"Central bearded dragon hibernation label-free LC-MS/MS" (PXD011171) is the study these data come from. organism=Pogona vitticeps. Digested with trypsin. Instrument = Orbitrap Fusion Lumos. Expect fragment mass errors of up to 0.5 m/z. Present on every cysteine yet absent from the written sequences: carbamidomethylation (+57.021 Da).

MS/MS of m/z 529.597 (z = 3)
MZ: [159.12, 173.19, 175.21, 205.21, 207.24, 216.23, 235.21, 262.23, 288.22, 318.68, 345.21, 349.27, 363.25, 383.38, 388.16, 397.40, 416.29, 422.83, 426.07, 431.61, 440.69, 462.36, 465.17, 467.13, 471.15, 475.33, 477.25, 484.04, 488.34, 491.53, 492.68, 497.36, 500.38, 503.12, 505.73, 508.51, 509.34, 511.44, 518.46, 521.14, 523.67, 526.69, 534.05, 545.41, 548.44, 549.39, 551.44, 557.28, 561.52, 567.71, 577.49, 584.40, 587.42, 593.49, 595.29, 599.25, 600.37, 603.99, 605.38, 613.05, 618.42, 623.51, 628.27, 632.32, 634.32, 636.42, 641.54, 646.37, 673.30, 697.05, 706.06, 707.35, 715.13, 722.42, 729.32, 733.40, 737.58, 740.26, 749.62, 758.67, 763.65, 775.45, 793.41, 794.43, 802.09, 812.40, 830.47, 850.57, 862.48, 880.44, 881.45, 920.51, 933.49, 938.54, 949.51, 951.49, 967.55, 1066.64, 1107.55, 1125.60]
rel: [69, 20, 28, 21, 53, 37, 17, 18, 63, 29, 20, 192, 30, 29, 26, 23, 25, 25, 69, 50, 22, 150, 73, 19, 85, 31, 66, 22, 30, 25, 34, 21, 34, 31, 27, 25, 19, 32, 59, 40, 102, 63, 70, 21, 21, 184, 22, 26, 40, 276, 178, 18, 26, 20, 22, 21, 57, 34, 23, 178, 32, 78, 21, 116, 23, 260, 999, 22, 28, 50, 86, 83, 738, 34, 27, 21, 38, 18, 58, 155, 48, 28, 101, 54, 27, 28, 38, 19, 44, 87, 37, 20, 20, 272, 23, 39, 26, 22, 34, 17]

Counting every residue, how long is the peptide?
17 residues.

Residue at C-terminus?
R = arginine.

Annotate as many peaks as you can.
y1 at 175.21 | y2 at 262.23 | y3 at 349.27 | y4 at 462.36 | y5 at 549.39 | y6 at 636.42 | y10 at 938.54 | y11 at 1066.64 | y12++ at 577.49 | y13++ at 613.05 | y14++ at 641.54 | y15++ at 715.13 | y16++ at 758.67 | b2 at 159.12 | b4 at 363.25 | b9 at 793.41 | b10 at 880.44 | b11 at 951.49 | b13 at 1125.60 | y6-H2O at 618.42 | y15-H2O++ at 706.06 | b3-H2O at 288.22 | b5-H2O at 416.29 | b7-NH3 at 632.32 | b9-H2O at 775.45 | b10-H2O at 862.48 | precursor-H2O+++ at 523.67

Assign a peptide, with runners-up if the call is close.
ASFGASKGSSASSISSR [99%]

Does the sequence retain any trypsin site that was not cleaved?
Missed cleavage count: 1; located after K7.